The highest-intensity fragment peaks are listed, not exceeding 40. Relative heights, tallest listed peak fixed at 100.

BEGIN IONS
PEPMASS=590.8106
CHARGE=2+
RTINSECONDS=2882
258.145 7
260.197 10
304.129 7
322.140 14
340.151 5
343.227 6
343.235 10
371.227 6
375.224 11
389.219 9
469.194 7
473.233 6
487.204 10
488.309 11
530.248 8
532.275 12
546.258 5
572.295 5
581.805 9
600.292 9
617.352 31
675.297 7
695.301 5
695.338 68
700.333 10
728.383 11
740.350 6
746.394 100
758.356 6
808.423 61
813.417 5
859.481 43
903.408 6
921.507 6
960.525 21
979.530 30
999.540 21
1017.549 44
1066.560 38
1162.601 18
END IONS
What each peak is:
- y2, 260.20
- y3, 375.22
- y4, 488.31
- y5, 617.35
- y6, 746.39
- y7, 859.48
- y8, 960.53
- y9, 1017.55
- b3, 322.14
- y6-H2O, 728.38
- y9-H2O, 999.54
- b3-H2O, 304.13
- b5-H2O, 546.26
- b6-H2O, 675.30
- b8-H2O, 903.41
- precursor-H2O++, 581.81
- int(EEID), 487.20
Best candidate: YGTIEEIDLK, probability 99%
PTMs: none; Formula: C53H85N11O19; Monoisotopic mass: 1179.6023 Da; Precursor mass error: +3.7 ppm; Backbone bonds with an ion: 8 of 9; Precursor neutral mass: 1179.607 Da

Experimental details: The sample is from Adineta vaga. The sample: material: whole animal soluble protein extract. The peptides come from proteins digested with trypsin. MS instrument: timsTOF Pro.